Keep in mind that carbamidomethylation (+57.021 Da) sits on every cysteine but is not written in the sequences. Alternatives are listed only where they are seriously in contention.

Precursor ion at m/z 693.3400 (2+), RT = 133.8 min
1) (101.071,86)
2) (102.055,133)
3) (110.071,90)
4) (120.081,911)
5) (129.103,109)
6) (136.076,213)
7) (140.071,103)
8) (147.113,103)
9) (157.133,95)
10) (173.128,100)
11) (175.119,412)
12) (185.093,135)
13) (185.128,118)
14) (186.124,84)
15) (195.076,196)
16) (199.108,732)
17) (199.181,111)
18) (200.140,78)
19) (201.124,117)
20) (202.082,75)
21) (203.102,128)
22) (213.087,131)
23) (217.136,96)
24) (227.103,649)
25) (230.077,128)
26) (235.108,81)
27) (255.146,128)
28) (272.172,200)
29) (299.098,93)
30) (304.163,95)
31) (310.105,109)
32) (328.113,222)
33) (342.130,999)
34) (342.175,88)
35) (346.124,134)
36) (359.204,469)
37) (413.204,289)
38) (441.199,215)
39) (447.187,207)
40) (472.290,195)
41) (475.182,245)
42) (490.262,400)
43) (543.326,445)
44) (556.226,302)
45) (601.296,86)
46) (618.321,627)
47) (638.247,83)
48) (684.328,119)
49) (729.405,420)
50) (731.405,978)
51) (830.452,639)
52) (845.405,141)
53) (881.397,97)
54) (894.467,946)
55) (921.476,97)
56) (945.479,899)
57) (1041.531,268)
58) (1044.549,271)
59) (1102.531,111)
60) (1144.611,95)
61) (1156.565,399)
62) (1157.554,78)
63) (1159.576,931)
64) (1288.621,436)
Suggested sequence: PEDVDTWAISPR
P(correct): 99%
Elemental formula: C61H92N16O21
Share of listed intensity explained: 54%
Species: Homo sapiens
Measured neutral mass: 1384.665 Da
Order not fixed by the main ion series: none
Annotated peaks: [(175.119, "y1"), (272.172, "y2"), (359.204, "y3"), (472.290, "y4"), (543.326, "y5"), (729.405, "y6"), (830.452, "y7"), (945.479, "y8"), (1044.549, "y9"), (1159.576, "y10"), (1288.621, "y11"), (227.103, "b2"), (342.130, "b3"), (441.199, "b4"), (556.226, "b5"), (255.146, "y2-NH3"), (342.175, "y3-NH3"), (199.108, "a2"), (413.204, "a4"), (684.328, "precursor-H2O++"), (157.133, "internal AI-CO"), (173.128, "internal IS-CO"), (185.093, "internal SP"), (185.128, "internal AI"), (201.124, "internal IS"), (102.055, "Imm-E")]

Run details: The origin of the sample is Homo sapiens. The sample: strain: MCF7; material: cell line. Peptides were fragmented with HCD.